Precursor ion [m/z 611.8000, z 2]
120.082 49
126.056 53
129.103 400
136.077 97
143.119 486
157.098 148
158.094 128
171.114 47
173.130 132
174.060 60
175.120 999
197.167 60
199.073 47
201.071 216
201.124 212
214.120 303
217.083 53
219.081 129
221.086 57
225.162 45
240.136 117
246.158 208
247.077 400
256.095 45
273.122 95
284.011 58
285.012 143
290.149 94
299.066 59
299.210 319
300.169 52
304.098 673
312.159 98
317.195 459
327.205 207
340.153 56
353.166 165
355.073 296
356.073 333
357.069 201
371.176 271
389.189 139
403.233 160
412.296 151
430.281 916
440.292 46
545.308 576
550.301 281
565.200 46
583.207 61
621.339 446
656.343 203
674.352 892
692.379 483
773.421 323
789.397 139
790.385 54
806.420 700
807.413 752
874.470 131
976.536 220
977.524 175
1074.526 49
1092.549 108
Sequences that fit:
  MDGINAAFLDR, near certain, 99%
PTMs: none
Elemental formula: C52H83N15O17S
Theoretical neutral mass: 1221.5812 Da
Mass error: +3.5 ppm
Intensity explained: 33%
Species: Homo sapiens
Observed mass: 1221.585 Da
Assignments:
y1 175.120
y2 290.149
y3 403.233
y4 550.301
y5 621.339
y6 692.379
y7 806.420
y9 976.536
b2 247.077
b3 304.098
y1-NH3 158.094
y2-NH3 273.122
y7-NH3 789.397
y10-NH3 1074.526
a2 219.081
F immonium 120.082

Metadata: The specimen is from Homo sapiens. The protease here was trypsin. Which fragmentation method? HCD.